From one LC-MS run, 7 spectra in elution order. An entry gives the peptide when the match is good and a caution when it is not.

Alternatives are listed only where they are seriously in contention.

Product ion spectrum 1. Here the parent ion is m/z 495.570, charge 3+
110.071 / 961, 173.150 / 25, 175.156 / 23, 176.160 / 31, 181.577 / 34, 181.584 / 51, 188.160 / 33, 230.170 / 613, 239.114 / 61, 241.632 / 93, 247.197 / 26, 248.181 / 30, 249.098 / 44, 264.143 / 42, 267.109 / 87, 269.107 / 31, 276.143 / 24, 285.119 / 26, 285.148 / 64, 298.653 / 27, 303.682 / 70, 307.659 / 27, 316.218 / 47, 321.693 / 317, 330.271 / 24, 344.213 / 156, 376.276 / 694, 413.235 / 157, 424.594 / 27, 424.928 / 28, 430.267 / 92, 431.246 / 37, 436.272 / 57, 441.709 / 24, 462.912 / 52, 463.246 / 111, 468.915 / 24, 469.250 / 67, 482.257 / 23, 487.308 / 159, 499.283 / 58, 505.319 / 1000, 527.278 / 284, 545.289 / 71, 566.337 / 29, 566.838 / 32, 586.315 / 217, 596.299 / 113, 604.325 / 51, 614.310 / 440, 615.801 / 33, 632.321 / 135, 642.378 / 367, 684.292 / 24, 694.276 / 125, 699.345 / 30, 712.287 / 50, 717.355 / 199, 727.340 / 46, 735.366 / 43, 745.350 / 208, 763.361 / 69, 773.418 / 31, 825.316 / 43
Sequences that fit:
  [TMT6plex]-NS[Phospho]NSMHEK[TMT6plex] (0.95)
  [TMT6plex]-NSNS[Phospho]MHEK[TMT6plex] (0.05)
Annotation for the first candidate:
ion	m/z
y1	376.276
y2	505.319
y3	642.378
y3++	321.693
y4	773.418
b1	344.213
b4	712.287
y2-H2O	487.308
b2-H3PO4	413.235
b3-H3PO4	527.278
b4-H3PO4	614.310
b4-H2O	694.276
b5-H3PO4	745.350
b5-H2O	825.316
b6-H3PO4++	441.709
a1	316.218
a4	684.292
precursor-H3PO4+++	462.912
internal HE-CO	239.114
internal HE-H2O	249.098
internal HE	267.109
internal MH	269.107
imm H	110.071
intact tag	230.170

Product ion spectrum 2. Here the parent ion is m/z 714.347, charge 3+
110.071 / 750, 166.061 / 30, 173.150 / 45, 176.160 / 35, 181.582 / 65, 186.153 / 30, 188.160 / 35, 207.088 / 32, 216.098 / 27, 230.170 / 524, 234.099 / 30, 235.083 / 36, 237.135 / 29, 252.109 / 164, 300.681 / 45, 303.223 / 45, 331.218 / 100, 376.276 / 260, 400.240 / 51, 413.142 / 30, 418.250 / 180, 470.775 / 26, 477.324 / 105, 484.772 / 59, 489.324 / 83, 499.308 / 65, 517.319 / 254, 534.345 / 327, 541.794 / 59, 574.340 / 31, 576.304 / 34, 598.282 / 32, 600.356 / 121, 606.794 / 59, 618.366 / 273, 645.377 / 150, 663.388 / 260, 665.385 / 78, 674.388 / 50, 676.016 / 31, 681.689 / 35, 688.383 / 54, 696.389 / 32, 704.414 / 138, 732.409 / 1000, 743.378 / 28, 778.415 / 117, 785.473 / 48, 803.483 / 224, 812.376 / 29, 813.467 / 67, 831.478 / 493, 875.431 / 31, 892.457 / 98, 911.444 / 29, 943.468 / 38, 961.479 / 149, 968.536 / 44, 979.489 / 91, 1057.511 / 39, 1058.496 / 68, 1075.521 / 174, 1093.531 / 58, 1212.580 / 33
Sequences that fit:
  [TMT6plex]-TSVTNVHNS[Phospho]NDEGTK[TMT6plex] (0.99)
Annotation:
ion	m/z
y1	376.276
y2	477.324
y3	534.345
y4	663.388
y5	778.415
y6	892.457
b1	331.218
b2	418.250
b3	517.319
b4	618.366
b5	732.409
b6	831.478
b7	968.536
b7++	484.772
b8++	541.794
y4-H2O	645.377
y6-NH3	875.431
y7-H3PO4	961.479
y8-H3PO4	1075.521
y9-H3PO4	1212.580
y9-H3PO4++	606.794
b2-H2O	400.240
b3-H2O	499.308
b4-H2O	600.356
b6-H2O	813.467
b9-H3PO4++	576.304
a1	303.223
a3	489.324
a5	704.414
a6	803.483
precursor-H3PO4+++	681.689
internal TN	216.098
internal VH	237.135
internal HN	252.109
imm H	110.071
intact tag	230.170

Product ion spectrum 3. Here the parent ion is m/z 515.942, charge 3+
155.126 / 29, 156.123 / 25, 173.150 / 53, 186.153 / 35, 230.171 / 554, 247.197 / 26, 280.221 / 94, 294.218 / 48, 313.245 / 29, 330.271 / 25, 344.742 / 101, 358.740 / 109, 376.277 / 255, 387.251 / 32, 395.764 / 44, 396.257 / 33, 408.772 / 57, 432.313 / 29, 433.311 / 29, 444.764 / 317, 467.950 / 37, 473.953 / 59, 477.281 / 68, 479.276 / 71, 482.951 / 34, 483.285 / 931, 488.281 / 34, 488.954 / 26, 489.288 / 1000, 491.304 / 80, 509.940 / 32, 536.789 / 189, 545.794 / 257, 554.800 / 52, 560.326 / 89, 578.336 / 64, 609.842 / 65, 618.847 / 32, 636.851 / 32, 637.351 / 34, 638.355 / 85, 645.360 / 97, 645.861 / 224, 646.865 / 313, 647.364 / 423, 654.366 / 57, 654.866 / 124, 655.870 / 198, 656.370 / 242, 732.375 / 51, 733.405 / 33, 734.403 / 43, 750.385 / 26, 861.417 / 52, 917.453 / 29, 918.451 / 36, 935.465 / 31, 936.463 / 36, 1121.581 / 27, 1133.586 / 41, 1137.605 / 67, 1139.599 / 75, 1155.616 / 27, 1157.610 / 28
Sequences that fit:
  [TMT6plex]-K[TMT6plex]EGDS[Phospho]DK[TMT6plex] (0.99)
Annotation:
ion	m/z
y1	376.277
y2	491.304
b1++	294.218
b2++	358.740
b3++	387.251
b4++	444.764
y3-H3PO4	560.326
y5-H3PO4	732.375
y6-H3PO4	861.417
b5-H3PO4++	479.276
b6-H3PO4++	536.789
precursor-H3PO4+++	483.285
precursor-H2O+++	509.940
intact tag	230.171

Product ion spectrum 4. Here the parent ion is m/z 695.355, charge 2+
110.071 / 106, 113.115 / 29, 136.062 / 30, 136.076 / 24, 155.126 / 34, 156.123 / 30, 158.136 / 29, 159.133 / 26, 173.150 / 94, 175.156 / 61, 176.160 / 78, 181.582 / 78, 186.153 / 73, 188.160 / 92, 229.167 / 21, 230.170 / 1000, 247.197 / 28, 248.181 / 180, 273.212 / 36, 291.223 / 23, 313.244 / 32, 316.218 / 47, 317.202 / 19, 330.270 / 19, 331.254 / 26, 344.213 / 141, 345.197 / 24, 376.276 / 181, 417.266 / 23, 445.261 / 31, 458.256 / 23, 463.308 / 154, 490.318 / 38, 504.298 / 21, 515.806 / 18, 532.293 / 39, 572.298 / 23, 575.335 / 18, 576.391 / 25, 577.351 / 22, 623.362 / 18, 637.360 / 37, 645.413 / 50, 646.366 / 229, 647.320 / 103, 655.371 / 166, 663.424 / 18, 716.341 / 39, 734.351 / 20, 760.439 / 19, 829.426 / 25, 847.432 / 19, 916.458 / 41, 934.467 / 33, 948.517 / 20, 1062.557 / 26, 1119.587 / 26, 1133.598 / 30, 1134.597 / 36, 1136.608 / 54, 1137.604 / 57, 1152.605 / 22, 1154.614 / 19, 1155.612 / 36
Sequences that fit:
  [TMT6plex]-NTSDS[Phospho]LSK[TMT6plex] (0.95)
Annotation:
ion	m/z
y1	376.276
y2	463.308
y3	576.391
b1	344.213
b2	445.261
b3	532.293
b4	647.320
y4-H3PO4	645.413
y5-H3PO4	760.439
y7-H3PO4	948.517
b5-H3PO4	716.341
b6-H3PO4	829.426
b7-H3PO4	916.458
a1	316.218
a2	417.266
a3	504.298
precursor-H3PO4++	646.366
intact tag	230.170

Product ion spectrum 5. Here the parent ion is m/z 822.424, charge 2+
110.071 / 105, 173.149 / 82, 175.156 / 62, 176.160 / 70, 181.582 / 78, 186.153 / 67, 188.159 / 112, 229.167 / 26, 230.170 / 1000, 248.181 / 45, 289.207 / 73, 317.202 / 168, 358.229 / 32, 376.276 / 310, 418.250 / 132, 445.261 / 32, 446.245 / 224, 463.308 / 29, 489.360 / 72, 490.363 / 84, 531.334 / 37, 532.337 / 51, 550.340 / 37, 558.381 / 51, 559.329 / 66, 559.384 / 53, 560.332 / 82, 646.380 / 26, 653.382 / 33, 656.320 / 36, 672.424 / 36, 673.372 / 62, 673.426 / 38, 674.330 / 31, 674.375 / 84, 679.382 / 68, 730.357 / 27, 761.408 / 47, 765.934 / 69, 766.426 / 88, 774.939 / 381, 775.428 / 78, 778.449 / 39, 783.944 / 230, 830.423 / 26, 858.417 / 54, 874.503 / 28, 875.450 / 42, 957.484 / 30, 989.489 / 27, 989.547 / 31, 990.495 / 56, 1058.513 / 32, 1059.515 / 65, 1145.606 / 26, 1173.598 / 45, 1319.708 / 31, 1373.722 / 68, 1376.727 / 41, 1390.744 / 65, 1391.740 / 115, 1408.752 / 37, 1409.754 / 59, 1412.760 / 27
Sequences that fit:
  [TMT6plex]-SELNSNNS[Phospho]IK[TMT6plex] (0.95)
  [TMT6plex]-SELNS[Phospho]NNSIK[TMT6plex] (0.05)
Annotation for the first candidate:
ion	m/z
y1	376.276
y2	489.360
b1	317.202
b2	446.245
b3	559.329
b4	673.372
y3-H3PO4	558.381
y4-H3PO4	672.424
a1	289.207
a2	418.250
a3	531.334
intact tag	230.170

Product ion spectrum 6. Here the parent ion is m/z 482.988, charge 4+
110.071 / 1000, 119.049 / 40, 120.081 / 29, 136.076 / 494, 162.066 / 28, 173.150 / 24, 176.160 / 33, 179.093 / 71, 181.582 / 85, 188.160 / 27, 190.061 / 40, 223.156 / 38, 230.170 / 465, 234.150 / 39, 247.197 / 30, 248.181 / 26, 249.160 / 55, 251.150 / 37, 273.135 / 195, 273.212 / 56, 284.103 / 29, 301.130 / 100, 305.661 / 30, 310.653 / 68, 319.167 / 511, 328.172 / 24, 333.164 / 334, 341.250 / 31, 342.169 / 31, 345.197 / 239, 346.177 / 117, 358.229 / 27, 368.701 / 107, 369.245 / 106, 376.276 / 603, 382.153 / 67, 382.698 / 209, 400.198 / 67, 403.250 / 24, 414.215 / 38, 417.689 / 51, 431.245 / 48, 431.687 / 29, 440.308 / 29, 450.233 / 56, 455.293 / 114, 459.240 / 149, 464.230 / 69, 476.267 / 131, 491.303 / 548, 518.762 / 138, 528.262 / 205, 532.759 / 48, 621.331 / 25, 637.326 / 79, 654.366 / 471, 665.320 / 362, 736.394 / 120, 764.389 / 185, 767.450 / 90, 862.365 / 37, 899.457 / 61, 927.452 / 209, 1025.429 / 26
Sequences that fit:
  [TMT6plex]-DNS[Phospho]HVYHLYDK[TMT6plex] (0.99)
Annotation:
ion	m/z
y1	376.276
y2	491.303
y3	654.366
y4	767.450
b1	345.197
b2	459.240
b4++	382.153
b5	862.365
b5++	431.687
b6	1025.429
b3-H3PO4	528.262
b4-H3PO4	665.320
b4-H3PO4++	333.164
b5-H3PO4	764.389
b5-H3PO4++	382.698
b6-H3PO4	927.452
b6-H3PO4++	464.230
b7-H3PO4++	532.759
a2	431.245
internal HL-CO	223.156
internal HL	251.150
internal YH-CO	273.135
internal YH	301.130
internal HVY	400.198
internal YHL	414.215
imm H	110.071
imm Y	136.076
intact tag	230.170

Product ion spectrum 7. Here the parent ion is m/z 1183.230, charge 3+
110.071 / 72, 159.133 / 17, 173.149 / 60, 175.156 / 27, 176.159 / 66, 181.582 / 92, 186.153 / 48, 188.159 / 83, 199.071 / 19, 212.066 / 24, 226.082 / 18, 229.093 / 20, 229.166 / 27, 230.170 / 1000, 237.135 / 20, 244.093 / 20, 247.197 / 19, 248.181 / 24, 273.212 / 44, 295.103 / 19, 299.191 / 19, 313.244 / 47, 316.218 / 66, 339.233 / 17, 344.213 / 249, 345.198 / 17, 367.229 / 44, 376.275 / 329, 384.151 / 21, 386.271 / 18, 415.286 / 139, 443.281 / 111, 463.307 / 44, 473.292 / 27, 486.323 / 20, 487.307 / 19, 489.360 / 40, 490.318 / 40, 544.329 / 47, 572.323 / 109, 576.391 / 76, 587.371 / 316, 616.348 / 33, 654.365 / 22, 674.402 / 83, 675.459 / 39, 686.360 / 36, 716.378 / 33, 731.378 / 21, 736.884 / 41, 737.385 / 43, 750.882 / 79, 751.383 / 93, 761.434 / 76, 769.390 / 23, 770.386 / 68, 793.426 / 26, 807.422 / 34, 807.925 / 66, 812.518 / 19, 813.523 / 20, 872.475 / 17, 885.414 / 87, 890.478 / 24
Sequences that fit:
  [TMT6plex]-NVEM[Oxidation]DDK[TMT6plex]EELITNEQS[Phospho]NNESSPNK[TMT6plex] (0.65)
  [TMT6plex]-NVEM[Oxidation]DDK[TMT6plex]EELIT[Phospho]NEQSNNESSPNK[TMT6plex] (0.25)
Annotation for the first candidate:
ion	m/z
y1	376.275
y2	490.318
y3	587.371
y4	674.402
y5	761.434
y6	890.478
b1	344.213
b2	443.281
b3	572.323
y2-NH3	473.292
y6-H2O	872.475
b5-CH4SO	770.386
b6-CH4SO	885.414
a1	316.218
a2	415.286
a3	544.329
internal K[TMT6plex]EE	616.348
internal DK[TMT6plex]EE	731.378
intact tag	230.170

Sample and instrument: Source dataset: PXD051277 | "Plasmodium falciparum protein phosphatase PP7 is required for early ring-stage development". The material is from Plasmodium falciparum 3D7. The study examines the role of the calcium-dependent phosphatase PP7 in asexual blood-stage Plasmodium falciparum using a rapamycin-inducible DiCre gene disruption line. Schizonts from vehicle (DMSO) and rapamycin-treated PP7-HA:loxP parasites (five replicates each) were pooled into one TMT10plex set for phosphoproteomics, so each run mixes both conditions. Sample conditions: strain: 3D7 DiCre PP7-HA:loxP; material: schizonts (saponin-lysed parasite pellet); medium: RPMI 1640 with Albumax II in human erythrocytes; extract: SMOAC phosphopeptide enrichment, basic reversed-phase fractionation; tmt channels: vehicle (DMSO) vs rapamycin-induced PP7 disruption, 5 each; fraction: fraction 4. The peptides come from proteins digested with trypsin. Fragmentation: HCD; instrument: Orbitrap Eclipse.